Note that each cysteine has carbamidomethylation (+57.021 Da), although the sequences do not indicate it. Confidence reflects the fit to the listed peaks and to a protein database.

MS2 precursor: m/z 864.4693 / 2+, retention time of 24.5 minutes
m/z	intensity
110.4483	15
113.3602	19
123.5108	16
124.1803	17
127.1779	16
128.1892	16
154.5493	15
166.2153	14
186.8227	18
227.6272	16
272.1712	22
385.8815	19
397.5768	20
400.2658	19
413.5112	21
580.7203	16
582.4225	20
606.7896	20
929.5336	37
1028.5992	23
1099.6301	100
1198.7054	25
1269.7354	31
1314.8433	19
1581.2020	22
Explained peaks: y(2) (272.17) | y(3) (400.27) | y(8) (929.53) | y(9) (1028.60) | y(10) (1099.63) | y(11) (1198.71) | y(12) (1269.74)
Best candidate: NSAGEAVAVTDLTVKPR (0.90)
Matched intensity: 44% | Cleavages seen: 7 of 16 | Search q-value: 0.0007 | Taxon: Periplaneta americana | Neutral mass: 1726.924 Da | Order not shown by the fragments: N1-E5, T10-V14, P16-R17

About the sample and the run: Origin (species): Periplaneta americana. Sample details: material: brain tissue; treatment: commercial pesticide (Laxman Rekha). The proteins had been digested by trypsin. Instrument used: Q Exactive. Fragmentation used: HCD.